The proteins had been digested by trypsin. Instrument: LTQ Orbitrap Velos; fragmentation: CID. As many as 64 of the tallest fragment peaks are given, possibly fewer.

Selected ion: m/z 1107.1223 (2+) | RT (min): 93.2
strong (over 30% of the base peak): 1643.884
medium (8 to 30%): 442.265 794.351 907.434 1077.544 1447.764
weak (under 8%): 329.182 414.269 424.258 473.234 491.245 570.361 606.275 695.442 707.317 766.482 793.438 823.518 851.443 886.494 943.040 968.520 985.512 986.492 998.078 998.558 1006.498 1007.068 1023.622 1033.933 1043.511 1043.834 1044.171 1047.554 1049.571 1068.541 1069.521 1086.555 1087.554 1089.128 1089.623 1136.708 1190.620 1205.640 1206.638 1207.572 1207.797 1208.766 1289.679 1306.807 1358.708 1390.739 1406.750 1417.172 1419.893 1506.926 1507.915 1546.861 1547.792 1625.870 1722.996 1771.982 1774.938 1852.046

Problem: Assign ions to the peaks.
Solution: y5 491.245 | y6 +D 606.275 | y7 +T 707.317 | y8 +S 794.351 | y9 +L 907.434 | y10 +V 1006.498 | y11 +A 1077.544 | y12 +L 1190.620 | y13 +V 1289.679 | y14 +T 1390.739 | y15 +G 1447.764 | y17 +PV 1643.884 | y18 +K 1771.982 | y18^2 886.494 | y19^2 +L 943.040 | y20^2 +Q 1007.068 | b3 +SIQ 329.182 | b4 +L 442.265 | b5 +K 570.361 | b7 +PV 766.482 | b10 +GTV 1023.622 | b11 +L 1136.708 | b13 +AV 1306.807 | b14 +L 1419.893 | b15 +S 1506.926 | b17 +TD 1722.996 | b18 +E 1852.046 | b20^2 +GS 998.558 | y5-H2O 473.234 | y17-H2O 1625.870 | b4-H2O 424.258 | a4 414.269

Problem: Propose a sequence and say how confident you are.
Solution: SIQLKPVGTVLAVLSTDEGSAK [99%]

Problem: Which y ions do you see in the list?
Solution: y5, y6, y7, y8, y9, y10, y11, y12, y13, y14, y15, y17, y18, y19 and y20.

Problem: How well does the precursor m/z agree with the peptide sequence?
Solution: Referenced to the computed m/z of 1107.1230, the error is -0.6 ppm.

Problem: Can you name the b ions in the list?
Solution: b3, b4, b5, b7, b10, b11, b13, b14, b15, b17, b18 and b20.